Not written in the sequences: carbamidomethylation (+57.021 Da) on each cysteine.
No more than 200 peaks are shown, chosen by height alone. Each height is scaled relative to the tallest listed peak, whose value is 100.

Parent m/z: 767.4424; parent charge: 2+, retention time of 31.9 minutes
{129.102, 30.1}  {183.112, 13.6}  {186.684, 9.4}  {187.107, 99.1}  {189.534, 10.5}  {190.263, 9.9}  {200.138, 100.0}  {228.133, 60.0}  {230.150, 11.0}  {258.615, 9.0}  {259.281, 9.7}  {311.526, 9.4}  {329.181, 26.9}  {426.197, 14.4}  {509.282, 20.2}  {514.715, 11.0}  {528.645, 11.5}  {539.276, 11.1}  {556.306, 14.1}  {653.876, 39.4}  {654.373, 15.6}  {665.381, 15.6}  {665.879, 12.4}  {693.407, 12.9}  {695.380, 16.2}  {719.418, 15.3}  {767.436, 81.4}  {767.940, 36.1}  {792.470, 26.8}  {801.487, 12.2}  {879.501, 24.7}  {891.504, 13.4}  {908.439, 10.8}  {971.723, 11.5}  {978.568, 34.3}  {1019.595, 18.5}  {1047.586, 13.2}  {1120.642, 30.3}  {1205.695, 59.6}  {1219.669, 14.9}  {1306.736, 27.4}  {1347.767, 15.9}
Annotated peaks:
187.107  y2 +PA
695.380  y7
879.501  y9 +AL
978.568  y10 +V
1205.695  y13 +GGI
1306.736  y14 +T
653.876  y14 2+
228.133  b2 +NL
329.181  b3 +T
556.306  b6 +GGI
1047.586  b11
1219.669  b13 +AT
1347.767  b14 +K
426.197  b5-NH3
539.276  b6-NH3
665.381  b14-H2O 2+
200.138  a2
1019.595  a11
767.436  prec 2+
230.150  int. TK
654.373  y14 2+ iso1
665.879  b14-H2O 2+ iso1
767.940  prec 2+ iso1
Sequences that fit: {"NLTGGIVALHAATKPA": "99%"}
Modifications: none
Monoisotopic mass: 1532.8675 Da
Mass error: +1.8 ppm
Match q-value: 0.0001
Species: Mycolicibacterium smegmatis

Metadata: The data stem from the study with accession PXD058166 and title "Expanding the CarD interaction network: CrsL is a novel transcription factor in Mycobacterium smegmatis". This sample is of Mycolicibacterium smegmatis origin. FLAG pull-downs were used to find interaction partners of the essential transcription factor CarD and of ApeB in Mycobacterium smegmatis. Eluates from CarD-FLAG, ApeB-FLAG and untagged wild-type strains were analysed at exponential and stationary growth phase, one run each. Sample details: material: cells; genotype: ApeB-FLAG; treatment: anhydrotetracycline induction; dose: 10 ng/mL anhydrotetracycline; time: stationary phase (24 h); medium: Middlebrook 7H9 with 0.2% glycerol and 0.05% Tween 80; extract: anti-FLAG immunoprecipitation eluate. Peptides were generated by digestion with trypsin. Instrument and fragmentation method: Orbitrap Fusion Lumos, HCD.